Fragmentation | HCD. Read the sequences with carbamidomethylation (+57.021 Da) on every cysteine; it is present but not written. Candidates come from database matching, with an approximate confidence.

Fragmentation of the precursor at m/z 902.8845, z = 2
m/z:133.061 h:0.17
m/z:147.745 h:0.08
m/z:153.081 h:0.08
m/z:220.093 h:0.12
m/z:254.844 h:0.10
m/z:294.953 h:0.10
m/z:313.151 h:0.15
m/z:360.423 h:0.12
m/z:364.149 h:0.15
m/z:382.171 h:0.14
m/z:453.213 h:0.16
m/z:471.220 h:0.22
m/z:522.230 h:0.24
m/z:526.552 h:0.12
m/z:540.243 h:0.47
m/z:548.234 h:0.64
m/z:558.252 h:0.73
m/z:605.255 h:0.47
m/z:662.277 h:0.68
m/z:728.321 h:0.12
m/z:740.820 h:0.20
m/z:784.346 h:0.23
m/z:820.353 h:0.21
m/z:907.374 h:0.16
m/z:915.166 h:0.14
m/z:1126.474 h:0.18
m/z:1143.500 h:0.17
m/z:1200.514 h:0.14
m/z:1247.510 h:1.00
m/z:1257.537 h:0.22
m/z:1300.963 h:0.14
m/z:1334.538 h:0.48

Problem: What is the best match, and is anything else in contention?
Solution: GPSASASPENSSAGGPSGSSN
Certainty: confident

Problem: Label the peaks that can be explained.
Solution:
133.061,y1+
220.093,y2+
313.151,b4+
364.149,y4+
382.171,b5-H2O+
453.213,b6-H2O+
471.220,b6+
540.243,b7-H2O+
548.234,y6+
558.252,b7+
605.255,y7+
662.277,y8+
784.346,b9+
820.353,y10+
907.374,y11+
1126.474,b13-NH3+
1143.500,b13+
1200.514,b14+
1247.510,y14+
1257.537,b15+
1334.538,y15+

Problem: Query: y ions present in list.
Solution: y1, y2, y4, y6, y7, y8, y10, y11, y14 and y15.